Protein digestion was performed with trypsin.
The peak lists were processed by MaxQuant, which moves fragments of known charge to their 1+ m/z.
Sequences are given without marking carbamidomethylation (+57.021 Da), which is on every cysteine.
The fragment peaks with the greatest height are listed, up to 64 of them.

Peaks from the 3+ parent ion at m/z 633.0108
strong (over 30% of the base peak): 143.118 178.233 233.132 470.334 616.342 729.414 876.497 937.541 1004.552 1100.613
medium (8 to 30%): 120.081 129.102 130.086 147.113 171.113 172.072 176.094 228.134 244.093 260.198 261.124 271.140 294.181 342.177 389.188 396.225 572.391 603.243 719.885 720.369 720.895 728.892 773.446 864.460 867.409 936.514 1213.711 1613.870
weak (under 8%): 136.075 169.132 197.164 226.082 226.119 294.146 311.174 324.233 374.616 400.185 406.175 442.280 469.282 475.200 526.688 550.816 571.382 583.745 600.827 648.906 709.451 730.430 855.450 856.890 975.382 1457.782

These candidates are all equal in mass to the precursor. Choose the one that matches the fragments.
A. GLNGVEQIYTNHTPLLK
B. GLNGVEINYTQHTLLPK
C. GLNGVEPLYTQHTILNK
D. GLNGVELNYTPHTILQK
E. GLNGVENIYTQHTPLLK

Final answer: E, GLNGVENIYTQHTPLLK. Matches (b and y ions) = 7 for A, 10 for B, 4 for C, 8 for D and 12 for E.

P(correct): 99%
Ions assigned:
- 129.102: y1-H2O
- 130.086: y1-NH3
- 136.075: Y immonium
- 143.118: a2
- 147.113: y1
- 171.113: b2
- 260.198: y2
- 271.140: int. NGV
- 342.177: b4
- 400.185: int. NGVE
- 469.282: y8^2
- 470.334: y4
- 550.816: y9^2
- 571.382: y5
- 719.885: y12-H2O^2
- 720.369: y12-NH3^2
- 728.892: y12^2
- 855.450: y15-NH3^2
- 937.541: y8
- 1100.613: y9
- 1213.711: y10